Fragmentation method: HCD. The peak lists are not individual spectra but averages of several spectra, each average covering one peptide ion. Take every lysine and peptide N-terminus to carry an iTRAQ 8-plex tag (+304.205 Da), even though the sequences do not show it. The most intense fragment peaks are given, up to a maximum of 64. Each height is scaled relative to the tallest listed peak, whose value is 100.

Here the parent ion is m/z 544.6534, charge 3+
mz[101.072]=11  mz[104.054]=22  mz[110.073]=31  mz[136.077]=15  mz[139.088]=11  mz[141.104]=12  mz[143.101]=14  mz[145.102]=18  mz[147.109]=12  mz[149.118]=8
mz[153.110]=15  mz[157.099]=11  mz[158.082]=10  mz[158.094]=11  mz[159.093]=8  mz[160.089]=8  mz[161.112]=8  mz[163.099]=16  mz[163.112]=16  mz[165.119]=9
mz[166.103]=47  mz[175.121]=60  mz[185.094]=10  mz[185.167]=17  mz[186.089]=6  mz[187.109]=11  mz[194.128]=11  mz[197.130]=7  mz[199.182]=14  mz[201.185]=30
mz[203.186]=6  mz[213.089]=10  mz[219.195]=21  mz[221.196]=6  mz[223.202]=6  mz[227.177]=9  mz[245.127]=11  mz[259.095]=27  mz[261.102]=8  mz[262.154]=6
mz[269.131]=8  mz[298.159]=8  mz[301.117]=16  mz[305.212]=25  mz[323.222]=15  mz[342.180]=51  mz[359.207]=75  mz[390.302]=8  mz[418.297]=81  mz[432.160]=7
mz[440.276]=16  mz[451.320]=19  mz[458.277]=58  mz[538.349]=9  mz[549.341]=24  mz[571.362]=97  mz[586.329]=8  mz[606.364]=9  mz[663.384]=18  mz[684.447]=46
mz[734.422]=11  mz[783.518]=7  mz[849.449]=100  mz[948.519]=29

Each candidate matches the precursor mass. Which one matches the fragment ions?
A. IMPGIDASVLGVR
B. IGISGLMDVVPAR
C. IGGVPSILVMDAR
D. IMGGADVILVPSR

D

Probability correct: 99%
Matched peaks:
104.054 → immonium M
157.099 → internal PS-CO
158.094 → y(1)-NH3
175.121 → y(1)
185.094 → internal PS
186.089 → internal GGA
197.130 → internal VP
199.182 → internal IL-CO
227.177 → internal IL
245.127 → y(2)-NH3
262.154 → y(2)
301.117 → internal GGAD
305.212 → whole tag
342.180 → y(3)-NH3
359.207 → y(3)
390.302 → a(1)
418.297 → b(1)
458.277 → y(4)
549.341 → b(2)
571.362 → y(5)
606.364 → b(3)
663.384 → b(4)
684.447 → y(6)
734.422 → b(5)
783.518 → y(7)
849.449 → b(6)
948.519 → b(7)